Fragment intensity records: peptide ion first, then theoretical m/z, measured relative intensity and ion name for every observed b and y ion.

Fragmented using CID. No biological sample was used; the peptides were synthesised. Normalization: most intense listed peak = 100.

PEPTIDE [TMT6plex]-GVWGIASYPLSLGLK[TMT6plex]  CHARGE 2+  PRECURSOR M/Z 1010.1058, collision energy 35
m/z=287.192 height=2 annotation=b1
m/z=376.276 height=11 annotation=y1
m/z=386.260 height=13 annotation=b2
m/z=489.360 height=5 annotation=y2
m/z=546.381 height=21 annotation=y3
m/z=572.339 height=13 annotation=b3
m/z=629.361 height=36 annotation=b4
m/z=659.465 height=10 annotation=y4
m/z=742.445 height=39 annotation=b5
m/z=746.497 height=19 annotation=y5
m/z=813.482 height=33 annotation=b6
m/z=859.581 height=3 annotation=y6
m/z=900.514 height=29 annotation=b7
m/z=956.634 height=100 annotation=y7
m/z=1063.577 height=27 annotation=b8
m/z=1119.698 height=22 annotation=y8
m/z=1160.630 height=1 annotation=b9
m/z=1206.729 height=33 annotation=y9
m/z=1273.714 height=10 annotation=b10
m/z=1277.767 height=47 annotation=y10
m/z=1360.746 height=6 annotation=b11
m/z=1390.851 height=7 annotation=y11
m/z=1447.872 height=21 annotation=y12
m/z=1473.830 height=6 annotation=b12
m/z=1530.852 height=6 annotation=b13
m/z=1633.952 height=13 annotation=y13
m/z=1643.936 height=8 annotation=b14
m/z=1733.020 height=1 annotation=y14

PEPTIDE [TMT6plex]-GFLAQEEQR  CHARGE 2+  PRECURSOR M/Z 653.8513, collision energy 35
m/z=287.192 height=16 annotation=b1
m/z=303.178 height=57 annotation=y2
m/z=380.683 height=5 annotation=y6++
m/z=432.220 height=50 annotation=y3
m/z=434.260 height=40 annotation=b2
m/z=510.759 height=1 annotation=y8++
m/z=547.344 height=60 annotation=b3
m/z=561.263 height=13 annotation=y4
m/z=618.381 height=65 annotation=b4
m/z=689.321 height=13 annotation=y5
m/z=746.440 height=58 annotation=b5
m/z=760.358 height=39 annotation=y6
m/z=873.442 height=33 annotation=y7
m/z=875.482 height=91 annotation=b6
m/z=1004.525 height=100 annotation=b7
m/z=1020.511 height=17 annotation=y8
m/z=1132.584 height=37 annotation=b8

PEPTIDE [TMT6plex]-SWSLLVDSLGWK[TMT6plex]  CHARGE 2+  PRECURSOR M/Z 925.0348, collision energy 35
m/z=317.202 height=5 annotation=b1
m/z=376.276 height=17 annotation=y1
m/z=503.282 height=9 annotation=b2
m/z=562.355 height=16 annotation=y2
m/z=590.314 height=23 annotation=b3
m/z=619.377 height=35 annotation=y3
m/z=673.898 height=1 annotation=y10++
m/z=703.398 height=37 annotation=b4
m/z=732.461 height=12 annotation=y4
m/z=766.937 height=1 annotation=y11++
m/z=816.482 height=59 annotation=b5
m/z=819.493 height=100 annotation=y5
m/z=915.550 height=17 annotation=b6
m/z=934.520 height=27 annotation=y6
m/z=1030.577 height=83 annotation=b7
m/z=1033.588 height=36 annotation=y7
m/z=1117.609 height=13 annotation=b8
m/z=1146.672 height=31 annotation=y8
m/z=1230.693 height=7 annotation=b9
m/z=1259.756 height=12 annotation=y9
m/z=1287.715 height=13 annotation=b10
m/z=1346.788 height=16 annotation=y10
m/z=1473.794 height=5 annotation=b11
m/z=1532.867 height=9 annotation=y11

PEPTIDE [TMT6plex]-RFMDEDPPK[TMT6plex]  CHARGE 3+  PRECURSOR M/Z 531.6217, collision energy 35
m/z=285.694 height=3 annotation=y3++
m/z=376.276 height=19 annotation=y1
m/z=390.207 height=12 annotation=b4++
m/z=454.729 height=3 annotation=b5++
m/z=473.328 height=5 annotation=y2
m/z=512.242 height=100 annotation=b6++
m/z=560.768 height=1 annotation=b7++
m/z=570.381 height=52 annotation=y3
m/z=814.451 height=1 annotation=y5
m/z=1023.477 height=2 annotation=b6

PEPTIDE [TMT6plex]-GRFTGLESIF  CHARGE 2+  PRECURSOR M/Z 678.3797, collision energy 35
m/z=279.170 height=2 annotation=y2
m/z=374.719 height=2 annotation=b5++
m/z=431.261 height=5 annotation=b6++
m/z=443.293 height=3 annotation=b2
m/z=495.782 height=31 annotation=b7++
m/z=539.298 height=100 annotation=b8++
m/z=590.361 height=2 annotation=b3
m/z=595.840 height=78 annotation=b9++
m/z=608.329 height=1 annotation=y5
m/z=748.430 height=2 annotation=b5
m/z=861.514 height=4 annotation=b6
m/z=990.557 height=8 annotation=b7
m/z=1077.589 height=13 annotation=b8
m/z=1190.673 height=2 annotation=b9

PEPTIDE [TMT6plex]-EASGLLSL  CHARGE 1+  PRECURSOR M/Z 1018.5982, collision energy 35
m/z=359.213 height=7 annotation=b1
m/z=430.250 height=9 annotation=b2
m/z=517.282 height=10 annotation=b3
m/z=574.303 height=24 annotation=b4
m/z=660.393 height=2 annotation=y7
m/z=687.387 height=73 annotation=b5
m/z=800.472 height=100 annotation=b6
m/z=887.504 height=49 annotation=b7